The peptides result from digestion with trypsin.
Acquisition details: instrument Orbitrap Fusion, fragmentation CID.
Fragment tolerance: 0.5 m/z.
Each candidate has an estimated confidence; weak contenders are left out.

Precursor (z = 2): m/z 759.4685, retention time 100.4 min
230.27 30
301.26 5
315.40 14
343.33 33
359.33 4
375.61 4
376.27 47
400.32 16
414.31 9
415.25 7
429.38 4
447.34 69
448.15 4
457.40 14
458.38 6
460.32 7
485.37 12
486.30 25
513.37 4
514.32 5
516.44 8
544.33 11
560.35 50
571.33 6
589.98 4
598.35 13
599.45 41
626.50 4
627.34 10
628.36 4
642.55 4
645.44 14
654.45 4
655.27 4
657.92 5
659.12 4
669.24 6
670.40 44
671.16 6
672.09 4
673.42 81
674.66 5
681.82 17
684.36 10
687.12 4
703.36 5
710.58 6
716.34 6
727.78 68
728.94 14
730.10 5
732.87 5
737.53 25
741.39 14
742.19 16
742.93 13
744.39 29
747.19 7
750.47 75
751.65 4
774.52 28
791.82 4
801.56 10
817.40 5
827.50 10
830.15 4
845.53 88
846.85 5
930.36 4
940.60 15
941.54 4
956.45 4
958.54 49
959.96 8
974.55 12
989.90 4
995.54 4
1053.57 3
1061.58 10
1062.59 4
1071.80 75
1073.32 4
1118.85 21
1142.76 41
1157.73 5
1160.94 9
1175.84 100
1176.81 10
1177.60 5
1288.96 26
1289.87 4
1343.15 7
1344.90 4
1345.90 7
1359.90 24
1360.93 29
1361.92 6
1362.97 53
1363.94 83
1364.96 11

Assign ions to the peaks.
376.27 → y1
447.34 → y2
560.35 → y3
774.52 → y5
974.55 → y7
1061.58 → y8
1118.85 → y9
1175.84 → y10
343.33 → b1
400.32 → b2
457.40 → b3
544.33 → b4
744.39 → b6
958.54 → b8
1071.80 → b9
1142.76 → b10
359.33 → y1-NH3
1157.73 → y10-H2O
940.60 → b8-H2O
1053.57 → b9-H2O
315.40 → a1
516.44 → a4
645.44 → a5
673.42 → y4 or b5
827.50 → b7-H2O or y6-H2O
845.53 → y6 or b7
750.47 → parent-H2O 2+
448.15 → y2 M+1
458.38 → b3 M+1
941.54 → b8-H2O M+1
1062.59 → y8 M+1
1176.81 → y10 M+1

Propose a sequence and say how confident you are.
(+229.16)-IGGSEATLLAK(+229.16)
Conf.: very high

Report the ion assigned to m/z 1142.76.
Assignment for m/z 1142.76: b10, i.e. the first 10 residues (IGGSEATLLA), charge 1+.